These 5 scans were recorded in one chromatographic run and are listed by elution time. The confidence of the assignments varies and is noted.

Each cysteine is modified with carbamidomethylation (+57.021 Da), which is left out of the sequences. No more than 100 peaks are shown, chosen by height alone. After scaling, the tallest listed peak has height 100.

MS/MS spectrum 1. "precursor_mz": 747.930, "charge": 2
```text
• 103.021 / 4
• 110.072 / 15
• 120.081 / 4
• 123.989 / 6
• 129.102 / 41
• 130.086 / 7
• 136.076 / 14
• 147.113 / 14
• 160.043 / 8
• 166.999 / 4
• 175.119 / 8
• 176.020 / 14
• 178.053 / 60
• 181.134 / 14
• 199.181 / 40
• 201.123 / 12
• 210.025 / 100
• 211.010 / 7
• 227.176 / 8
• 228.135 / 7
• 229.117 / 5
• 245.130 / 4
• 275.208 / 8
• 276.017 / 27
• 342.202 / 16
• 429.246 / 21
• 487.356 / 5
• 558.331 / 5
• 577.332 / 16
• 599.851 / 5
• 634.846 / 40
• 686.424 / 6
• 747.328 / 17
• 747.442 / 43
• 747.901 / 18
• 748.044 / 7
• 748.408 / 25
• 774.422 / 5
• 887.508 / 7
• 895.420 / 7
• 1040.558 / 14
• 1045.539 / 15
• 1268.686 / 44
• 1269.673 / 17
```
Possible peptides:
1. IIDLH(ox)SPSEIVKK (likely)
2. IIDLHSP(ox)SEIVKK (unlikely)
The doubt is over which residue is modified.
Annotated peaks for the first candidate:
mz,ion
110.072,H immonium
129.102,y1-H2O
130.086,y1-NH3
147.113,y1
199.181,a2
227.176,b2
275.208,y2
342.202,b3
487.356,y4
577.332,y10 2+
634.846,y11 2+
1268.686,y11

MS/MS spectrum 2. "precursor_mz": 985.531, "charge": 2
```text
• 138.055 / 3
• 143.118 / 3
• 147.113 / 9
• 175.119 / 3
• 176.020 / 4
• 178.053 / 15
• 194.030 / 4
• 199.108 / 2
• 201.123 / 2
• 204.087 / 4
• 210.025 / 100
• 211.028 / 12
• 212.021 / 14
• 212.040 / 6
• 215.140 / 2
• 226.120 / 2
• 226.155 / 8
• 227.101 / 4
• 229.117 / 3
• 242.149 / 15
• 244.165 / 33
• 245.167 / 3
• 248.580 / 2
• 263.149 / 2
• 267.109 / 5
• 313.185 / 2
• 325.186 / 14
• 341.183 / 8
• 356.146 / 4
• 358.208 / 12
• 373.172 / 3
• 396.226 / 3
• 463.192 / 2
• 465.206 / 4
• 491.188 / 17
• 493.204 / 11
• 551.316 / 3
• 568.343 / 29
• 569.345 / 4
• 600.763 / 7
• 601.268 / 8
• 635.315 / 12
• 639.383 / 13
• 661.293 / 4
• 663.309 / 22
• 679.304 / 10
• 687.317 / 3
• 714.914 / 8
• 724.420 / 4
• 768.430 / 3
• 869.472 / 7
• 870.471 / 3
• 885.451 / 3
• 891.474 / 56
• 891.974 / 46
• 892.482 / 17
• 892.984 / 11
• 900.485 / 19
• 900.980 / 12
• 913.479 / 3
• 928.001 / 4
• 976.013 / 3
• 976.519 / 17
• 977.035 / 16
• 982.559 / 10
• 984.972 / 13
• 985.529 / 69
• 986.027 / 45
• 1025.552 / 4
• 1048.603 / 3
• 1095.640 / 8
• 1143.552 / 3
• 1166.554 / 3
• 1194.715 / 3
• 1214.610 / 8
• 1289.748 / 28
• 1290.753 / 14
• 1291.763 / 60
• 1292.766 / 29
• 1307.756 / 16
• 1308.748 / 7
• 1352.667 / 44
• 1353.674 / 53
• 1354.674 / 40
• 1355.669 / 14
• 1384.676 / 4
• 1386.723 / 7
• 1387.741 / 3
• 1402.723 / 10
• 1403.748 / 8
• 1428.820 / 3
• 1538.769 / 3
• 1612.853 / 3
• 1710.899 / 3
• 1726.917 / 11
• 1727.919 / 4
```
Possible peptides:
1. VAP(ox)EEHPVLLTEAPLNPK (likely)
Annotated peaks:
mz,ion
143.118,a2
147.113,y1
215.140,int. LT
226.155,y2-H2O
244.165,y2
245.167,y2 isotope
267.109,int. EH
325.186,int. PLN
341.183,y3-NH3
358.208,y3
396.226,int. APLN
493.204,int. EEHP
551.316,y5-NH3
568.343,y5
569.345,y5 isotope
639.383,y6
661.293,b6-H2O
679.304,b6
714.914,y13 2+
768.430,y7
869.472,y8
870.471,y8 isotope
891.474,y16-H2O 2+
891.974,y16-H2O 2+ isotope
892.482,y16-H2O 2+ 2nd isotope
892.984,y16-H2O 2+ 3rd isotope
900.485,y16 2+
900.980,y16 2+ isotope
976.519,precursor-H2O 2+
982.559,y9
985.529,precursor 2+
986.027,precursor 2+ isotope
1095.640,y10
1194.715,y11
1291.763,y12
1292.766,y12 isotope
1402.723,b13
1428.820,y13
1612.853,b15
1726.917,b16
1727.919,b16 isotope

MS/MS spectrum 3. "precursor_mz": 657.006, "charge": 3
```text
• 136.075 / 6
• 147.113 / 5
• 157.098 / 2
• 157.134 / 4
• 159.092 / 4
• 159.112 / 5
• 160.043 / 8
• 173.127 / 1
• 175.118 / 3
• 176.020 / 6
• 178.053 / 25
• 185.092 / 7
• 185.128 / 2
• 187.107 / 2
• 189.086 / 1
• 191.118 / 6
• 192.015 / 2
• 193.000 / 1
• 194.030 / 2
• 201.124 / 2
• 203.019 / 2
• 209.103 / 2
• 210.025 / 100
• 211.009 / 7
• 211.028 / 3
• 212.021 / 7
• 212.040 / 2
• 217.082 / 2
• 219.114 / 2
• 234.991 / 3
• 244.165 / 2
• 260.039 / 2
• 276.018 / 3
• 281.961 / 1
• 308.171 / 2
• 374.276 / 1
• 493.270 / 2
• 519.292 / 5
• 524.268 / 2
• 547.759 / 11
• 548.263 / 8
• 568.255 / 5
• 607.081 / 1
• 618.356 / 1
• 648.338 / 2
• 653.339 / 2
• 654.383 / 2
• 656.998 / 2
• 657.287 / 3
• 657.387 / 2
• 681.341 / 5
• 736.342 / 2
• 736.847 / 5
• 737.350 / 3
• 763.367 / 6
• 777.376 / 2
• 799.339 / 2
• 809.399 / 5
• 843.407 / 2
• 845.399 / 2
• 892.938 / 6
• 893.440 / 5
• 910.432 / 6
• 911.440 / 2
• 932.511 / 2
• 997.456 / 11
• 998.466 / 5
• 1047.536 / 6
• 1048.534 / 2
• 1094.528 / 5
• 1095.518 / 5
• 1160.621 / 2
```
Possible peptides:
1. AHVMEIQLN(deam)GGSIEDKVK (confident)
Annotated peaks:
mz,ion
147.113,y1
209.103,b2
308.171,b3
374.276,y3
524.268,y10 2+
547.759,b10 2+
548.263,b10 2+ isotope
568.255,b5
618.356,y5
653.339,a6
681.341,b6
809.399,b7
932.511,y9
1047.536,y10
1048.534,y10 isotope
1094.528,b10
1160.621,y11

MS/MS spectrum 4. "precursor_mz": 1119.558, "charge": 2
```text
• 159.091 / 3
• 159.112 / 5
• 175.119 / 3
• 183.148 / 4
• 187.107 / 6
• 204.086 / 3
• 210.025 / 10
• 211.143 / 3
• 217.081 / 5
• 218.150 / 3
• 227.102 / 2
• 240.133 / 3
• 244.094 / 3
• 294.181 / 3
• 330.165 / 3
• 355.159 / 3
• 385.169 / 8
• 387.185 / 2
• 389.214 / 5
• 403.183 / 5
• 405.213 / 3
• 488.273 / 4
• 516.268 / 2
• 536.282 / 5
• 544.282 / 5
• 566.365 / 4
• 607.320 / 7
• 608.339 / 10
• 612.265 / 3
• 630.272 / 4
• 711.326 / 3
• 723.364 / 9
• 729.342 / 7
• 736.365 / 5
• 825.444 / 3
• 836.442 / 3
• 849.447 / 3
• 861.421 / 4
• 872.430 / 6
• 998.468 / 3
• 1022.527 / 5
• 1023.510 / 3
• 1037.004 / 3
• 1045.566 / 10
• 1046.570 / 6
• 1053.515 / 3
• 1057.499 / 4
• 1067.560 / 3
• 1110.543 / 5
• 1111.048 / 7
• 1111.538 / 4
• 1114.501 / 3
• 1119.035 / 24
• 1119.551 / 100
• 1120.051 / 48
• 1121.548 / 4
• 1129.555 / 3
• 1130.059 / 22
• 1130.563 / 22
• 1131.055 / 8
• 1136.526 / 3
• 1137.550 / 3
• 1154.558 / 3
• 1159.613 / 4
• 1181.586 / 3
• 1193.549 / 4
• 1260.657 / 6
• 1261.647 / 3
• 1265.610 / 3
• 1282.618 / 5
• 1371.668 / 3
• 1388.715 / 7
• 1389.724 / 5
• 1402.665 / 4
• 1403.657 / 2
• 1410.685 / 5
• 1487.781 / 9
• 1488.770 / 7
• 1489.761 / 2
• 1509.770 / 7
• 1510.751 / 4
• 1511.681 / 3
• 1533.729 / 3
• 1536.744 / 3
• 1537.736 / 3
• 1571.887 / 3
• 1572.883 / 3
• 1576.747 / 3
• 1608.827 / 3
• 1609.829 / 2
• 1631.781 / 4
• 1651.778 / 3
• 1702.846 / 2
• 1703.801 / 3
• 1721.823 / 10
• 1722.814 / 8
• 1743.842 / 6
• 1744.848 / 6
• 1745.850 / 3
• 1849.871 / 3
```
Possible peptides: unidentified

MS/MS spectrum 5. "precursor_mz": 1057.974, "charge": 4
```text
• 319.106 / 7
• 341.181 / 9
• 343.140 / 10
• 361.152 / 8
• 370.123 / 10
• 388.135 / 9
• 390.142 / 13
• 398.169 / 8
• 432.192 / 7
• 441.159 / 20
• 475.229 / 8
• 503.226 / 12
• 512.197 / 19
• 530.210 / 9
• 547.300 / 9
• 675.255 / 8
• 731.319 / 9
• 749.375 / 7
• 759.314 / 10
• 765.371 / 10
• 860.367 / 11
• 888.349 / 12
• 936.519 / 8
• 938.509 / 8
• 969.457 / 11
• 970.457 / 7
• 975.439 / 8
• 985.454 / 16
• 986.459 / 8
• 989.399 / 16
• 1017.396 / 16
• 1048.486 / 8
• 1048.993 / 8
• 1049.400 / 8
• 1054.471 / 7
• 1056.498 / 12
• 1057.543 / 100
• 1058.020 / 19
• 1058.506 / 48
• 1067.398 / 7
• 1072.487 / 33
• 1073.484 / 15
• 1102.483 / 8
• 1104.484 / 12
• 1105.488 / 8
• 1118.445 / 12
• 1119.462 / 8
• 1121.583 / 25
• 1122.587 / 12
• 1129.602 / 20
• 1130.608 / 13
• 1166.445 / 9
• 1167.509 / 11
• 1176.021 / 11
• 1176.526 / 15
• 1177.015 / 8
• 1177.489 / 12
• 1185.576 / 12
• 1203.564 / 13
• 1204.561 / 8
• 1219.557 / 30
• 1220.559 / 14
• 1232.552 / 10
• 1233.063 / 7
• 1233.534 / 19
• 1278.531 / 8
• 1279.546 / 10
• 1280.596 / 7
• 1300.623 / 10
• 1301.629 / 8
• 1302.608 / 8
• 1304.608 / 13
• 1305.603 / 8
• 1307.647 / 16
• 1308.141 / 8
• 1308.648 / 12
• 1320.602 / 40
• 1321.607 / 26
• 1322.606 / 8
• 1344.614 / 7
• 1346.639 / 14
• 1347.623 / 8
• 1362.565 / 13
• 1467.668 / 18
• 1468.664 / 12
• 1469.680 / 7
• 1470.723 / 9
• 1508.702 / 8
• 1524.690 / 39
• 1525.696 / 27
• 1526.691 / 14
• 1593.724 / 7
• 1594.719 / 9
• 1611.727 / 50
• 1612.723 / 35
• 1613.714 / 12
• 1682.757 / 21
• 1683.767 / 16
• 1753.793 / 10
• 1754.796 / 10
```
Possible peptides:
1. EVDDAYDQMVIDDKNQIDTAALIEMLTGKGEEEEEEAA with an M+1 precursor (likely)
2. EVDDAYDQMVIDDKN(deam)QIDTAALIEMLTGKGEEEEEEAA (unlikely)
Deamidation and a 13C precursor both add about 1 Da.
Annotated peaks for the first candidate:
mz,ion
441.159,b4-H2O
512.197,b5-H2O
530.210,b5
675.255,b6-H2O
1049.400,b9-H2O
1054.471,b18 2+
1067.398,b9
1166.445,b10
1167.509,b21-NH3 2+
1176.021,b21 2+
1176.526,b21 2+ isotope
1177.489,y11
1232.552,b22 2+
1233.063,b22 2+ isotope
1278.531,y12
1279.546,b11
1280.596,b23-NH3 2+
1344.614,b24-H2O 2+

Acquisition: Material from Drosophila melanogaster was analysed. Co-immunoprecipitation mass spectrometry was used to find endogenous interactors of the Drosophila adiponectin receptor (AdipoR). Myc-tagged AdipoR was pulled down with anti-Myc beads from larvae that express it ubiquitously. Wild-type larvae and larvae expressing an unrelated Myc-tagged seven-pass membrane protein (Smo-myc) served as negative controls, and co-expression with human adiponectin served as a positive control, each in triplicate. Sample details: material: whole larvae lysate; extract: anti-Myc immunoprecipitation. Protein cleavage by trypsin. The data come from Q Exactive.